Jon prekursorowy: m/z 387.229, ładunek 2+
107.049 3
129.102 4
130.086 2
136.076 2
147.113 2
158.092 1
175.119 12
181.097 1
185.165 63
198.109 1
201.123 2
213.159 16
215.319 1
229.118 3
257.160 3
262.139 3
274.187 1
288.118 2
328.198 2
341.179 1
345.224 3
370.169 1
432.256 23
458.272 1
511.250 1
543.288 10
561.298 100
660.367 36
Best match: IVESAVR
Confidence: 0.99
Close rivals: nothing close
Modifications: none; Formula: C33H60N10O11; Calculated monoisotopic mass: 772.4443 Da; Explained intensity: 92%; Bonds covered: 6 of 6; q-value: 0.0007; Protein match: Large ribosomal subunit protein uL13 (rplM, P73294); Protein's organism: Synechocystis sp.; Order taken from the database: none
Annotation:
107.049 3 (unassigned)
129.102 4 (unassigned)
130.086 2 (unassigned)
136.076 2 (unassigned)
147.113 2 (unassigned)
158.092 1 (y1-NH3)
175.119 12 (y1)
181.097 1 (unassigned)
185.165 63 (a2)
198.109 1 (unassigned)
201.123 2 (VE-CO internal)
213.159 16 (b2)
215.319 1 (unassigned)
229.118 3 (VE internal)
257.160 3 (y2-NH3)
262.139 3 (unassigned)
274.187 1 (y2)
288.118 2 (ESA internal)
328.198 2 (y3-NH3)
341.179 1 (unassigned)
345.224 3 (y3)
370.169 1 (unassigned)
432.256 23 (y4)
458.272 1 (unassigned)
511.250 1 (unassigned)
543.288 10 (y5-H2O)
561.298 100 (y5)
660.367 36 (y6)

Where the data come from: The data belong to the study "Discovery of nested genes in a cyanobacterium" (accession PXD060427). The specimen is from Synechocystis sp. PCC 6803. Sample conditions: strain: PCC 6803 wild type; material: cells; genotype: wild type carrying rhamnose-inducible FLAG-tagged protein plasmid; medium: CD medium, high-density cultivation; time: 24 h after rhamnose induction; extract: anti-FLAG co-immunoprecipitation eluate. Digestion: trypsin. Tandem mass spectra were obtained on Q Exactive HF. These are deconvoluted peaks, so an ion of higher charge, the precursor included, can appear at its 1+ m/z.